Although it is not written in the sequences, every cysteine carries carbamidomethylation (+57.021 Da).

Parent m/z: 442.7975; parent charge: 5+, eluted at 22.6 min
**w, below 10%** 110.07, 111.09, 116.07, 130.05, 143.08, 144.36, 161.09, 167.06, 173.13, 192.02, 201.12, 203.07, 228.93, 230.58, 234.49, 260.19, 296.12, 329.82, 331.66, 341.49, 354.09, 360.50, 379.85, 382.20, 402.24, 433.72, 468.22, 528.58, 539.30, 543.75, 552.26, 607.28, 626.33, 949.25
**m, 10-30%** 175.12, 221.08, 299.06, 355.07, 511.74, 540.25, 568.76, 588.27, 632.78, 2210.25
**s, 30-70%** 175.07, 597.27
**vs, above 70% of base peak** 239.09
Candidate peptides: {"DSSTMSHTVAGGGSGDHSHQVR": "99%"}
Elemental formula: C86H136N32O35S
Monoisotopic mass: 2208.9567 Da
Share of listed intensity explained: 51%
Bond coverage: 13 of 21
From protein: Protein kinase C iota type (PRKCI, P41743)
Protein positions: 6-27
Taxon: Homo sapiens
Residues whose order the peaks leave open: D1-S2, S3-T4, M5-V9, G15-D16, Q20-V21
Assigned peaks:
597.27 → y12++
175.07 → a2+
632.78 → y13++
568.76 → y11++
588.27 → y12-H2O++
511.74 → y9++
540.25 → y10++
175.12 → y1+
468.22 → y8++
341.49 → y9+++
382.20 → y6++
539.30 → y4+
402.24 → y3+
201.12 → internal TV
360.50 → y10+++
626.33 → y5+
607.28 → y18+++
203.07 → b2+
173.13 → internal TV-CO
110.07 → H immonium

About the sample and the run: Origin (species): Homo sapiens. The peptides result from digestion with trypsin. Frag. method: HCD.